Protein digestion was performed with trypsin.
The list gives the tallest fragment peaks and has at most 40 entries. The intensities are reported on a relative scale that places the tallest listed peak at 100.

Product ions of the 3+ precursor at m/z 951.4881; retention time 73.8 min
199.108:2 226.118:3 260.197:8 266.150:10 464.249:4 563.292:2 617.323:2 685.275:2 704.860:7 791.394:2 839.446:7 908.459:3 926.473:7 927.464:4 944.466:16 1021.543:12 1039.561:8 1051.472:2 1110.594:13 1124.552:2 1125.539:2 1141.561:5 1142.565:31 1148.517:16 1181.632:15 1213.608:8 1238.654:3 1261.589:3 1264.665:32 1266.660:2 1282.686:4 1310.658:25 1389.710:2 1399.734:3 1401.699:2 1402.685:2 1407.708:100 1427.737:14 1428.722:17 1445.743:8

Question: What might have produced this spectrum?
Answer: STWTLLHSIAATYPPAPTPTEQNDLK
Confidence: 99%

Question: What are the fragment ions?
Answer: int. PT = 199.108, y2 = 260.197, int. PPA = 266.150, int. PPAPT = 464.249, y5 = 617.323, int. PTEQND = 685.275, b7 = 839.446, b8-H2O = 908.459, b8 = 926.473, y8 = 944.466, b9-H2O = 1021.543, b9 = 1039.561, b10 = 1110.594, y10-H2O = 1124.552, y10-NH3 = 1125.539, y10 = 1142.565, b11 = 1181.632, y11 = 1213.608, b12-H2O = 1264.665, b12 = 1282.686, y12 = 1310.658, y13-H2O = 1389.710, y13 = 1407.708, b13-H2O = 1427.737, b13 = 1445.743